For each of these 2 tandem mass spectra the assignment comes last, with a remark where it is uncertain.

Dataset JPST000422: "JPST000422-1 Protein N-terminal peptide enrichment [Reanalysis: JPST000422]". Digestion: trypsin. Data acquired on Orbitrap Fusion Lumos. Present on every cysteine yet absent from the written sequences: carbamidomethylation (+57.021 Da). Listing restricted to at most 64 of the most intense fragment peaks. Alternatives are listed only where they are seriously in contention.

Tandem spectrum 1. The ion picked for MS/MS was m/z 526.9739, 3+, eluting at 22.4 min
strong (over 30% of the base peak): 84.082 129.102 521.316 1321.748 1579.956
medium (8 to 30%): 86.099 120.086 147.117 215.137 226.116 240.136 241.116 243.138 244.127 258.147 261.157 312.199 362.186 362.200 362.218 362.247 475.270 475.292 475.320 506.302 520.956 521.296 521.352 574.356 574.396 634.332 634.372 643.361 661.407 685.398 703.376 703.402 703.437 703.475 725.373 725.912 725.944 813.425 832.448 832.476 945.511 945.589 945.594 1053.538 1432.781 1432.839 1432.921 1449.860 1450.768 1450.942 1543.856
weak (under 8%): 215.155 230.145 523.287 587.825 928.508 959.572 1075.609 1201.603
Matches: {"KEFTKLEEVLTNK": "confident"}
Ions assigned:
84.082 immonium K-NH3
86.099 immonium L/I
129.102 y_1-H2O
147.117 y_1
230.145 a_2
240.136 b_2-H2O
241.116 b_2-NH3
244.127 y_2-NH3
258.147 b_2
261.157 y_2
362.200 y_3
475.292 y_4
520.956 p-H2O^3
521.296 p-NH3^3
574.356 y_5
587.825 y_10^2
634.372 b_5
685.398 y_6-H2O
703.402 y_6
725.912 y_12^2
832.448 y_7
928.508 y_8-NH3
945.511 y_8
1321.748 y_11
1432.781 b_12
1450.768 y_12

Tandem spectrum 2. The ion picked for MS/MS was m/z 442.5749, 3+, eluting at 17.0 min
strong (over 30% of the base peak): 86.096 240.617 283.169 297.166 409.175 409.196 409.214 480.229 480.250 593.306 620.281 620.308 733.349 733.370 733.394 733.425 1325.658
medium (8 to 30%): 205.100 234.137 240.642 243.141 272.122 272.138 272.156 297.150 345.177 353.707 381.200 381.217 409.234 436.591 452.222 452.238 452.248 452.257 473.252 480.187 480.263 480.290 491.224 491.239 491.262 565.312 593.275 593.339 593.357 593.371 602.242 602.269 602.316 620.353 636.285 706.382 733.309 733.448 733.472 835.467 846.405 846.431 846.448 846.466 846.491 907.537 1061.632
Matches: {"RDHALLEEQSK": "leaning"}
Ions assigned:
86.096 immonium L/I
205.100 b_3^2
234.137 y_2
240.617 b_4^2
272.138 b_2
297.166 b_5^2
345.177 y_3-NH3
353.707 b_6^2
381.200 a_3
409.196 b_3
409.214 b_7-H2O^2
452.238 a_4
473.252 y_4-H2O
480.229 b_4
491.239 y_4
565.312 a_5
593.306 b_5
602.269 y_5-H2O
620.281 y_5
706.382 b_6
733.370 y_6
835.467 b_7
846.448 y_7
1325.658 p